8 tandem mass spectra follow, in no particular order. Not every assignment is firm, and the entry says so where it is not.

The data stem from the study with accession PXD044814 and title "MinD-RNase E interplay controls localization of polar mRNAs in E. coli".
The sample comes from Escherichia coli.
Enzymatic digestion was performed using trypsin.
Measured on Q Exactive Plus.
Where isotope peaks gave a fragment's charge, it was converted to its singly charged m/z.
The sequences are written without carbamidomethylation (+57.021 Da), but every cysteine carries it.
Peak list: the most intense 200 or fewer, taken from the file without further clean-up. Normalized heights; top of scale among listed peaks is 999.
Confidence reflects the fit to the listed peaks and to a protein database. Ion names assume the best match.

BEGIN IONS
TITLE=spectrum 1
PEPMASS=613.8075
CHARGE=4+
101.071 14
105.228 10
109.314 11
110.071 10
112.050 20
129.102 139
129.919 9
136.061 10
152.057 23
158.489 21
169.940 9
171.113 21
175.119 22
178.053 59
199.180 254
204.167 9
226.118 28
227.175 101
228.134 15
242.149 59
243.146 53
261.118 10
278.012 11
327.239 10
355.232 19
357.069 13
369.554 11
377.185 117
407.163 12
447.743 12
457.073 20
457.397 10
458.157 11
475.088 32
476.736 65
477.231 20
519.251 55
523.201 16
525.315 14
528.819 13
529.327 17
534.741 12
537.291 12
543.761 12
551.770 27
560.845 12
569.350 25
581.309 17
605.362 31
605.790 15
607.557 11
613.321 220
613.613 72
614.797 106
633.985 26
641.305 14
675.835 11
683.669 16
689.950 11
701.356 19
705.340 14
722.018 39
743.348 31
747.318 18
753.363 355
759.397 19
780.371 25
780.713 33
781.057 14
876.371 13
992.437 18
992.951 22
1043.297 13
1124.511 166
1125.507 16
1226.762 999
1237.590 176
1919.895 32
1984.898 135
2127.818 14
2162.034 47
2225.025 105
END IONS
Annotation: 175.119 -> y1; 519.251 -> y5; 753.363 -> y7; 377.185 -> y7^2; 476.736 -> y9^2; 1124.511 -> y11; 1237.590 -> y12; 675.835 -> y13^2; 992.437 -> y18^2; 780.371 -> y21^3; 227.175 -> b2; 551.770 -> b9^2; 1919.895 -> y18-64; 2162.034 -> y20-64; 199.180 -> a2; 355.232 -> int. QLL; 747.318 -> int. PM(ox)NM(ox)QL; 101.071 -> Imm-Q; 110.071 -> Imm-H; 1125.507 -> y11+i
Candidate peptides:
1. ILNKPM(ox)NM(ox)QLLGDAQPHTGGER	probable
Modifications: oxidation on M6 and oxidation on M8
Chemical formula: C102H170N32O34S2
Matched intensity: 35%
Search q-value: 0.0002

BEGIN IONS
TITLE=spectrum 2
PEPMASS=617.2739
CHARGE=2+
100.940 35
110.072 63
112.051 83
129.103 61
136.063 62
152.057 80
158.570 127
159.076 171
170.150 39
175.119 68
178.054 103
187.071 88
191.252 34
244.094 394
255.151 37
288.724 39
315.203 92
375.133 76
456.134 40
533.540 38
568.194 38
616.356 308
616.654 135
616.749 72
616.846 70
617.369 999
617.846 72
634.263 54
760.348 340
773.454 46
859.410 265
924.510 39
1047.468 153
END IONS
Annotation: 315.203 -> y3; 760.348 -> y7; 859.410 -> y8; 1047.468 -> y10; 187.071 -> b2; 244.094 -> b3; 375.133 -> b4; 129.103 -> y1-18; 159.076 -> a2
Candidate peptides:
1. DAGMVNSDEPAK	probable
Modifications: none
Chemical formula: C49H80N14O21S
Matched intensity: 38%
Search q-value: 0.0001

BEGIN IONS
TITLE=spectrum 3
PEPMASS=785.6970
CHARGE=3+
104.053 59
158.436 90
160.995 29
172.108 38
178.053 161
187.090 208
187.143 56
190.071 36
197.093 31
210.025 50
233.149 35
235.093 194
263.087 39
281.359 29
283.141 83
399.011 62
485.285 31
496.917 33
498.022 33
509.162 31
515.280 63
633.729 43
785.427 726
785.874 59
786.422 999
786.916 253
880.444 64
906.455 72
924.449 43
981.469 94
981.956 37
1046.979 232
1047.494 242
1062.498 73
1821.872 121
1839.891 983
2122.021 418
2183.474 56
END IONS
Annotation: 880.444 -> y16^2; 981.469 -> y18^2; 1046.979 -> y19^2; 263.087 -> b2; 509.162 -> b4; 235.093 -> a2; 104.053 -> Imm-M
Candidate peptides:
1. MMMDSSNQQSNAKVELLDSAR	possible

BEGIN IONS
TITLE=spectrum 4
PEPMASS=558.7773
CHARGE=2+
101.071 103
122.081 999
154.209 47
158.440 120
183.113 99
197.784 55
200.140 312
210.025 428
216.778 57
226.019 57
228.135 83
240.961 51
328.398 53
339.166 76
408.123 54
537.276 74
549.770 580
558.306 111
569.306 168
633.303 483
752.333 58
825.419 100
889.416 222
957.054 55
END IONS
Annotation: 633.303 -> y5; 889.416 -> y7; 228.135 -> b2; 569.306 -> y5-64; 825.419 -> y7-64; 339.166 -> b3-17; 101.071 -> a1; 200.140 -> a2; 549.770 -> prec-18^2
Candidate peptides:
1. QVQQPVM(ox)DR	probable
Modifications: oxidation on M7
Chemical formula: C45H77N15O16S
Matched intensity: 48%
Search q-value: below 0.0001

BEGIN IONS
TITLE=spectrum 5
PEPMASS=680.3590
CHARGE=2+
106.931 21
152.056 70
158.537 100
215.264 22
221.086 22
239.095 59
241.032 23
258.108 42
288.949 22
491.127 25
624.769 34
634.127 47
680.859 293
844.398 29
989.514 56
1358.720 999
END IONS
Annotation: 989.514 -> y8; 258.108 -> b3; 844.398 -> b8
Candidate peptides:
1. AEGITKEDLQQK	probable
Modifications: none
Chemical formula: C57H98N16O22
Matched intensity: 7%
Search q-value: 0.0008

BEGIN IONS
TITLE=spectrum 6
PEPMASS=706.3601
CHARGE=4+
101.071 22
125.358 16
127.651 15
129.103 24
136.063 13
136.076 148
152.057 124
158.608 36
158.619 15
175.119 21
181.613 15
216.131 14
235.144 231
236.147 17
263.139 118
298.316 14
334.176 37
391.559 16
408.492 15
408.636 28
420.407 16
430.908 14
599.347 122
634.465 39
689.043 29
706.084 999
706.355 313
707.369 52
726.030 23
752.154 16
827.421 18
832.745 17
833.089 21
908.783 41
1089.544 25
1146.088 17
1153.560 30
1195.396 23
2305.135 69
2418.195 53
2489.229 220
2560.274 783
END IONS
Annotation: 175.119 -> y1; 599.347 -> y5; 726.030 -> y20^3; 2305.135 -> y21; 2418.195 -> y22; 2489.229 -> y23; 2560.274 -> y24; 263.139 -> b2; 334.176 -> b3; 1089.544 -> b11; 235.144 -> a2; 706.355 -> prec^4; 101.071 -> Imm-Q; 136.076 -> Imm-Y; 236.147 -> a2+i
Candidate peptides:
1. VYAAIEAGDKAAAQKAFNEM(ox)QPIVDR	probable
Modifications: oxidation on M20
Chemical formula: C123H196N34O40S
Matched intensity: 57%
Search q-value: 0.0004

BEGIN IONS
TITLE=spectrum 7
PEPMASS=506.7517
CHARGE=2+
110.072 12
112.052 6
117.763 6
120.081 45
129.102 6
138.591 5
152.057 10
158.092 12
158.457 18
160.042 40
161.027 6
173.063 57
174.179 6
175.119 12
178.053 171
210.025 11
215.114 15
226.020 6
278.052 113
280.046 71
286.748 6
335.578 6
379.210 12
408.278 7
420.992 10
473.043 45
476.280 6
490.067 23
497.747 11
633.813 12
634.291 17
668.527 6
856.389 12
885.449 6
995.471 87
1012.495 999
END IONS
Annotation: 175.119 -> y1; 379.210 -> y3; 856.389 -> y7; 634.291 -> b5; 158.092 -> y1-17; 215.114 -> y2-17; 497.747 -> prec-18^2; 1012.495 -> prec; 120.081 -> Imm-F
Candidate peptides:
1. RSNFEFGR	probable
Modifications: none
Chemical formula: C44H65N15O13
Matched intensity: 60%
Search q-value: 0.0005

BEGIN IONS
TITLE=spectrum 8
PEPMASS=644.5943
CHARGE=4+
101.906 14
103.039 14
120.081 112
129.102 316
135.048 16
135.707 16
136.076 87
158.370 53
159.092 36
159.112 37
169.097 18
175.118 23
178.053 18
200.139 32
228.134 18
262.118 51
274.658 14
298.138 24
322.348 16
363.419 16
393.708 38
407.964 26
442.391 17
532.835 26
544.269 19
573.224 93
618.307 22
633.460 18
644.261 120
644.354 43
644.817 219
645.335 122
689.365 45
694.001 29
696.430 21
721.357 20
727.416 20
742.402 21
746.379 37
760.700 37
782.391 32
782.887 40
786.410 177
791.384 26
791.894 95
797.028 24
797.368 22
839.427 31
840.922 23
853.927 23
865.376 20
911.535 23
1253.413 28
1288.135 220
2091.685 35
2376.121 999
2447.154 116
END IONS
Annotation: 175.118 -> y1; 786.410 -> y7; 393.708 -> y7^2; 782.391 -> b15^2; 120.081 -> Imm-F; 782.887 -> b15^2+i
Candidate peptides:
1. ANAKFEVKAAAFEGELIPASQIDR	possible